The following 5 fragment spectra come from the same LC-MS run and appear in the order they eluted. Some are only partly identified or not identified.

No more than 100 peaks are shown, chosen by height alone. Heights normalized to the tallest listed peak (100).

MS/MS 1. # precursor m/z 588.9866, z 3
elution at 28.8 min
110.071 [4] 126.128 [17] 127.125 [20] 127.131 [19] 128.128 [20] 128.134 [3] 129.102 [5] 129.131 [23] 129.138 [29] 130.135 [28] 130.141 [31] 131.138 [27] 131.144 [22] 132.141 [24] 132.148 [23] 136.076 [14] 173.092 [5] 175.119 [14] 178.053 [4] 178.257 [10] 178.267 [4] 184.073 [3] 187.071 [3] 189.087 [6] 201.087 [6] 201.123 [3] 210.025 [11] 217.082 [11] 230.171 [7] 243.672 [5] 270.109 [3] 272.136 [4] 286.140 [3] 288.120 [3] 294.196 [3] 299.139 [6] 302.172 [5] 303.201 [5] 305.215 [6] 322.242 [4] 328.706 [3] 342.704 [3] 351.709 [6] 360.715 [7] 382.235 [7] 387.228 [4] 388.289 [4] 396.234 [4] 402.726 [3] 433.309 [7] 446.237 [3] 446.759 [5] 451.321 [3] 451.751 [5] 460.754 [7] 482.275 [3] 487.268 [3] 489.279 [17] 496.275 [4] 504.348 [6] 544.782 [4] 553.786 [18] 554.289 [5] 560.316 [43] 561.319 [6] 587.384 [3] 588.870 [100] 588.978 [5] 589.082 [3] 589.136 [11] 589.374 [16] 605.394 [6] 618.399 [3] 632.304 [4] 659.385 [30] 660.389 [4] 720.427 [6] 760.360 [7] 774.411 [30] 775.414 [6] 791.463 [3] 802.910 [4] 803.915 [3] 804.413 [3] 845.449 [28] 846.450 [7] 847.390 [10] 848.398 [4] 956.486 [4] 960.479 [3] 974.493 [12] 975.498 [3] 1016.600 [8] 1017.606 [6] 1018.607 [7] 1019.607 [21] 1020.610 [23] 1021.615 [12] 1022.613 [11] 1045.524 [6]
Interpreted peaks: 126.128 (tag reporter) | 127.125 (tag reporter) | 127.131 (tag reporter) | 128.128 (tag reporter) | 128.134 (tag reporter) | 129.131 (tag reporter) | 129.138 (tag reporter) | 130.135 (tag reporter) | 130.141 (tag reporter) | 131.138 (tag reporter) | 131.144 (tag reporter) | 132.141 (tag reporter) | 132.148 (tag reporter) | 173.092 (int(AT)) | 175.119 (y1) | 187.071 (int(DA)) | 189.087 (int(TD-CO)) | 201.087 (int(AE)) | 201.123 (int(SL)) | 217.082 (int(TD)) | 243.672 (b2-H2O(2+)) | 270.109 (int(ATD-H2O)) | 272.136 (y2-NH3) | 286.140 (int(ADV)) | 288.120 (int(ATD)) | 294.196 (b3-H2O(2+)) | 303.201 (b3(2+)) | 305.215 (intact tag) | 351.709 (b4-H2O(2+)) | 360.715 (b4(2+)) | 387.228 (b5-H2O(2+)) | 396.234 (b5(2+)) | 433.309 (b1) | 451.751 (b6-H2O(2+)) | 460.754 (b6(2+)) | 487.268 (b7-H2O(2+)) | 489.279 (y4) | 496.275 (b7(2+)) | 504.348 (b2) | 544.782 (b8-H2O(2+)) | 553.786 (b8(2+)) | 554.289 (b8(2+) 13C) | 560.316 (y5) | 561.319 (y5 13C) | 587.384 (b3-H2O) | 605.394 (b3) | 659.385 (y6) | 660.389 (y6 13C) | 720.427 (b4) | 774.411 (y7) | 775.414 (y7 13C) | 791.463 (b5) | 845.449 (y8) | 846.450 (y8 13C) | 956.486 (y9-H2O) | 974.493 (y9) | 975.498 (y9 13C) | 1045.524 (y10)
Peptide call: [TMTpro]-KATDAEADVASLNR [80%]; else K[TMTpro]ATDAEADVASLNR [15%]
Localization is not certain.

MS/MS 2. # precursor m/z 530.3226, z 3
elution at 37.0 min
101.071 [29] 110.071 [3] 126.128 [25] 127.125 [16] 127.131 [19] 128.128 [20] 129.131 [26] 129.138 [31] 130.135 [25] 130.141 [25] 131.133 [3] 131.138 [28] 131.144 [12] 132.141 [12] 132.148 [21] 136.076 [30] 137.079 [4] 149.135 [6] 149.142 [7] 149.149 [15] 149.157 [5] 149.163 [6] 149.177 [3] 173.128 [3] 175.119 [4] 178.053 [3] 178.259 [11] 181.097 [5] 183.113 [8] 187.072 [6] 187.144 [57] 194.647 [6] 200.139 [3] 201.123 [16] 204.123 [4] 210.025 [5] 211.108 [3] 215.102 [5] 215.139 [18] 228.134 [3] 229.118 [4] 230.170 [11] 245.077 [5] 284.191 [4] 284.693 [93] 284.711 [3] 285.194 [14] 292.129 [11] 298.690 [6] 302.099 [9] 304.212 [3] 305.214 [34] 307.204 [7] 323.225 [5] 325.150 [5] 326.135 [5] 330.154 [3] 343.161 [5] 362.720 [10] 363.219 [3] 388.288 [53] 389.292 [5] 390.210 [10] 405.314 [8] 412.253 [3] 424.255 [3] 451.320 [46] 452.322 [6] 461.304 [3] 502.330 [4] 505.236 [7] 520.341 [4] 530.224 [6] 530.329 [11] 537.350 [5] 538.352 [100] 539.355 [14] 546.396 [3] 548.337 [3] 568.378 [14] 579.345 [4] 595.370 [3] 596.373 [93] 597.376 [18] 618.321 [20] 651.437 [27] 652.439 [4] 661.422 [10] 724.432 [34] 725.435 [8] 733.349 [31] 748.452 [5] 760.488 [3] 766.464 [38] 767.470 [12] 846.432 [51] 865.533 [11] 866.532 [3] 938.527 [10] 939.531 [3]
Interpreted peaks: 101.071 (Q immonium) | 126.128 (tag reporter) | 127.125 (tag reporter) | 127.131 (tag reporter) | 128.128 (tag reporter) | 129.131 (tag reporter) | 129.138 (tag reporter) | 130.135 (tag reporter) | 130.141 (tag reporter) | 131.133 (tag reporter) | 131.138 (tag reporter) | 131.144 (tag reporter) | 132.141 (tag reporter) | 132.148 (tag reporter) | 136.076 (Y immonium) | 137.079 (Y immonium 13C) | 298.690 (b2(2+)) | 305.214 (intact tag) | 343.161 (int(QVD)) | 362.720 (b3(2+)) | 363.219 (b3(2+) 13C) | 405.314 (a1) | 412.253 (b4(2+)) | 451.320 (y1) | 452.322 (y1 13C) | 520.341 (y2-H2O) | 538.352 (y2) | 539.355 (y2 13C) | 568.378 (a2) | 579.345 (b2-NH3) | 596.373 (b2) | 597.376 (b2 13C) | 651.437 (y3) | 652.439 (y3 13C) | 724.432 (b3) | 725.435 (b3 13C) | 748.452 (y4-H2O) | 766.464 (y4) | 767.470 (y4 13C) | 865.533 (y5) | 866.532 (y5 13C) | 938.527 (b5) | 939.531 (b5 13C)
Peptide call: K[TMTpro]YQVDLSK[TMTpro] [80%]; else [TMTpro]-KYQVDLSK[TMTpro] [10%]
Localization is not certain.

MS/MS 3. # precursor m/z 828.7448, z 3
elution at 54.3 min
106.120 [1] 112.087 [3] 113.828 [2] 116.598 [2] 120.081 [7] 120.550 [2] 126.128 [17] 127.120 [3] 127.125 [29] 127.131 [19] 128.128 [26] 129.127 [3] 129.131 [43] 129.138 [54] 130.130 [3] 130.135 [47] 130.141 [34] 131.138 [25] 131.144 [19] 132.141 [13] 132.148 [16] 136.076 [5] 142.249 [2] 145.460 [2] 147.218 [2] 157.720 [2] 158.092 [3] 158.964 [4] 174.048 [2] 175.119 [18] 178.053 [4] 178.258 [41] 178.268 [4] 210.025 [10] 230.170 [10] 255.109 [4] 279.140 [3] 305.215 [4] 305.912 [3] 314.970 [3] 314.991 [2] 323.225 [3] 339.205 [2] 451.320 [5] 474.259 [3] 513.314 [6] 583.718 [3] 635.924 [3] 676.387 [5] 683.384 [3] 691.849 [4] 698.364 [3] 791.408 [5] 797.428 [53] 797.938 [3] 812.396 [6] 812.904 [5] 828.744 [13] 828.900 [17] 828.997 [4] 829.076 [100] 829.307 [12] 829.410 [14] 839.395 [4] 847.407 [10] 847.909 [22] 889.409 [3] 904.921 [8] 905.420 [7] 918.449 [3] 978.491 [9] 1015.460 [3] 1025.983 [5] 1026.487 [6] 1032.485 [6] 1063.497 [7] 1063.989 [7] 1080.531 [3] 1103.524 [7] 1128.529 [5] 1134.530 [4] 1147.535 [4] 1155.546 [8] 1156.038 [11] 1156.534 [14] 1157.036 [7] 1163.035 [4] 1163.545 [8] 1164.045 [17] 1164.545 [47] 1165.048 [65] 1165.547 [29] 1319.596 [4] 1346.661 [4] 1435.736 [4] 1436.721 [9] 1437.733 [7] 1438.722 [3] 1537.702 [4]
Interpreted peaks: 112.087 (R-NH3 immonium) | 120.081 (F immonium) | 126.128 (tag reporter) | 127.120 (tag reporter) | 127.125 (tag reporter) | 127.131 (tag reporter) | 128.128 (tag reporter) | 129.127 (tag reporter) | 129.131 (tag reporter) | 129.138 (tag reporter) | 130.130 (tag reporter) | 130.135 (tag reporter) | 130.141 (tag reporter) | 131.138 (tag reporter) | 131.144 (tag reporter) | 132.141 (tag reporter) | 132.148 (tag reporter) | 136.076 (Y immonium) | 158.092 (y1-NH3) | 175.119 (y1) | 305.215 (intact tag) | 474.259 (b5(2+)) | 676.387 (b3) | 698.364 (y6) | 791.408 (b4) | 812.396 (b12(2+)) | 812.904 (b12(2+) 13C) | 828.744 (precursor(3+)) | 847.407 (y15(2+)) | 904.921 (y16(2+)) | 905.420 (y16(2+) 13C) | 918.449 (y8) | 1015.460 (y9-NH3) | 1025.983 (y18(2+)) | 1026.487 (y18(2+) 13C) | 1032.485 (y9) | 1063.497 (b16(2+)) | 1103.524 (y10) | 1155.546 (b18(2+)) | 1156.038 (b18(2+) 13C) | 1156.534 (b18(2+) 13C2) | 1157.036 (b18(2+) 13C3) | 1319.596 (y12) | 1537.702 (y14)
Peptide call: [TMTpro]-ELEDRFASEANGYQD[Dehydrated]NIAR [85%]; else another sequence or form [15%]

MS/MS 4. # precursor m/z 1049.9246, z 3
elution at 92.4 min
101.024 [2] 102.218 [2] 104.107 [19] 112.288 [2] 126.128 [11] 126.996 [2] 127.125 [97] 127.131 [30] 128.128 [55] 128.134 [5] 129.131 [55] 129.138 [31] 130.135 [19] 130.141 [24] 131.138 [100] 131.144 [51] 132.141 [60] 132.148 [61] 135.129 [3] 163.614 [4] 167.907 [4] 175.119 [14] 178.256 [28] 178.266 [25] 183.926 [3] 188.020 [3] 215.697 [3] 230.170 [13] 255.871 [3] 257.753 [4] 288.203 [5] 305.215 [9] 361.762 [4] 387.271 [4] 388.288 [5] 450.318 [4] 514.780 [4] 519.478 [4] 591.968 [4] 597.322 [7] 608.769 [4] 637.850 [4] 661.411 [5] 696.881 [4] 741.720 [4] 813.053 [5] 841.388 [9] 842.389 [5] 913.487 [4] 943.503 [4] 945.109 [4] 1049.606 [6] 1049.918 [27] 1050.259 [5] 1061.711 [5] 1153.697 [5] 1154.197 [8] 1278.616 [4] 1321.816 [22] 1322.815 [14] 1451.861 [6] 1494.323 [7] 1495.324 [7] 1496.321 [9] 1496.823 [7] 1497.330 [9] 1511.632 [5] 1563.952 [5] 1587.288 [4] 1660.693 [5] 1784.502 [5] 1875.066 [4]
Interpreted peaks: 126.128 (tag reporter) | 127.125 (tag reporter) | 127.131 (tag reporter) | 128.128 (tag reporter) | 128.134 (tag reporter) | 129.131 (tag reporter) | 129.138 (tag reporter) | 130.135 (tag reporter) | 130.141 (tag reporter) | 131.138 (tag reporter) | 131.144 (tag reporter) | 132.141 (tag reporter) | 132.148 (tag reporter) | 175.119 (y1) | 288.203 (y2) | 305.215 (intact tag) | 387.271 (y3) | 597.322 (b2) | 661.411 (y8(2+)) | 841.388 (b4) | 842.389 (b4 13C) | 913.487 (b9(2+)) | 1061.711 (y6) | 1153.697 (y13(2+)) | 1154.197 (y13(2+) 13C) | 1321.816 (y8) | 1322.815 (y8 13C) | 1563.952 (y10)
Peptide call: [TMTpro]-YEEDK[TMTpro]FYLEPYLK[TMTpro]EVIR as its M+1 isotope [99%]

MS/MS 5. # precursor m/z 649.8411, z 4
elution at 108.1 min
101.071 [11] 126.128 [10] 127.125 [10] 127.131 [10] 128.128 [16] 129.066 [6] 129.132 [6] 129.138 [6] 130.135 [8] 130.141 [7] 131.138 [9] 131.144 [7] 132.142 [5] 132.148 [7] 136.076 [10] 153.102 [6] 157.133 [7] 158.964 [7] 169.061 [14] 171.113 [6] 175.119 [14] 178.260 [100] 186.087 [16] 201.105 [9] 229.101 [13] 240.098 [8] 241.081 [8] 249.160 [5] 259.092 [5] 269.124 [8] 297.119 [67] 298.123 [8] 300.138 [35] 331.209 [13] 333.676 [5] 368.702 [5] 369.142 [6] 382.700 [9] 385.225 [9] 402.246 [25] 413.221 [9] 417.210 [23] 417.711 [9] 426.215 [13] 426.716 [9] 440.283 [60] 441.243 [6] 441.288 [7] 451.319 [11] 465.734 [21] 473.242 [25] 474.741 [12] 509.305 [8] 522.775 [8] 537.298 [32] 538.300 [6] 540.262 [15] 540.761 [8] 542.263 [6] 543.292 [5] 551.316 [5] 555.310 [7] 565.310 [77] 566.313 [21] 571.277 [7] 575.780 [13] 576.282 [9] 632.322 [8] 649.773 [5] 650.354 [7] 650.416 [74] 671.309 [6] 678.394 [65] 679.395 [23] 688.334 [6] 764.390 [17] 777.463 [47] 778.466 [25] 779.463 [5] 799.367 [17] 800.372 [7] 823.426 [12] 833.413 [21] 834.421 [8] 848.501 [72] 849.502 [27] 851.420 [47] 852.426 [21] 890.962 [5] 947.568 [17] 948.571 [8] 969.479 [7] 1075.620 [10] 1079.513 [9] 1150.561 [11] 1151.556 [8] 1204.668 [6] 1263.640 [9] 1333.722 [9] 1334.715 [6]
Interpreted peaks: 101.071 (Q immonium) | 126.128 (tag reporter) | 127.125 (tag reporter) | 127.131 (tag reporter) | 128.128 (tag reporter) | 129.132 (tag reporter) | 129.138 (tag reporter) | 130.135 (tag reporter) | 130.141 (tag reporter) | 131.138 (tag reporter) | 131.144 (tag reporter) | 132.142 (tag reporter) | 132.148 (tag reporter) | 136.076 (Y immonium) | 175.119 (y1) | 300.138 (int(PMA)) | 331.209 (y3) | 402.246 (y4) | 413.221 (int(PMAI)) | 542.263 (int(PMAIE)) | 565.310 (y5) | 566.313 (y5 13C) | 671.309 (int(PMAIEE)) | 678.394 (y6) | 679.395 (y6 13C) | 764.390 (b4) | 777.463 (y7) | 778.466 (y7 13C) | 779.463 (y7 13C2) | 823.426 (a5) | 833.413 (b5-H2O) | 834.421 (b5-H2O 13C) | 848.501 (y8) | 849.502 (y8 13C) | 851.420 (b5) | 852.426 (b5 13C) | 947.568 (y9) | 948.571 (y9 13C) | 1075.620 (y10) | 1079.513 (b7) | 1150.561 (b8) | 1151.556 (b8 13C) | 1204.668 (y11) | 1263.640 (b9) | 1333.722 (y12) | 1334.715 (y12 13C)
Peptide call: [TMTpro]-QGQ[Ammonia-loss]YSPMAIEEQVAVIYAGVR [35%]; else [TMTpro]-Q[Ammonia-loss]GQYSPMAIEEQVAVIYAGVR [35%]; else another sequence or form [30%]
Localization is not certain.

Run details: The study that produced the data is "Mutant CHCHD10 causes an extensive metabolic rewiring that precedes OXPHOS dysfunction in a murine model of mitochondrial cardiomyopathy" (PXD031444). Taxonomy: Mus musculus. Experimental condition: material: heart. The enzyme used for digestion was trypsin. Recorded with HCD fragmentation (instrument: Orbitrap Fusion Lumos).